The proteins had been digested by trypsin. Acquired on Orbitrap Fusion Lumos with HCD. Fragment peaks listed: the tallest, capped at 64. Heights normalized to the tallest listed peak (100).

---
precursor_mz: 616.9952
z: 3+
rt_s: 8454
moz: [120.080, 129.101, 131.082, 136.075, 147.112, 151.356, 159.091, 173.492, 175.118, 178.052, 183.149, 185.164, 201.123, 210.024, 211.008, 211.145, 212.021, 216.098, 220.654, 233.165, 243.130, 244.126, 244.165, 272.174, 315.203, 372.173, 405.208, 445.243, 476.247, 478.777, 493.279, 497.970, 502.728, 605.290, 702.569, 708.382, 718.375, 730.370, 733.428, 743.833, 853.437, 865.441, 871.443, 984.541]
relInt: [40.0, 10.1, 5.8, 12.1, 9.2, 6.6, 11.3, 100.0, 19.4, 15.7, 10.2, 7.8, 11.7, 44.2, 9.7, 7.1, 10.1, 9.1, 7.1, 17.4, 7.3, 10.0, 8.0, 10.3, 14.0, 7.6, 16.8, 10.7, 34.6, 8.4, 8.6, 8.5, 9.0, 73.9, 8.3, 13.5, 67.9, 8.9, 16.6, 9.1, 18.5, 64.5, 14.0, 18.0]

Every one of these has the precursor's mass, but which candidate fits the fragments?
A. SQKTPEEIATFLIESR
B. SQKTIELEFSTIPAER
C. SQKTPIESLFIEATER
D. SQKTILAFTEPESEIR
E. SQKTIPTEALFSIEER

Candidate C: SQKTPIESLFIEATER. The matched b and y ions number 3 for A, 3 for B, 10 for C, 4 for D and 3 for E.

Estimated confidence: 0.99
Identified fragments:
m/z 605.29: y5
m/z 718.38: y6
m/z 865.44: y7
m/z 120.08: F immonium
m/z 476.25: y4
m/z 175.12: y1
m/z 853.44: b8-H2O
m/z 984.54: b9
m/z 405.21: y3
m/z 871.44: b8
m/z 201.12: SL internal
m/z 445.24: b4
m/z 183.15: PI-CO internal
m/z 216.10: b2
m/z 211.15: PI internal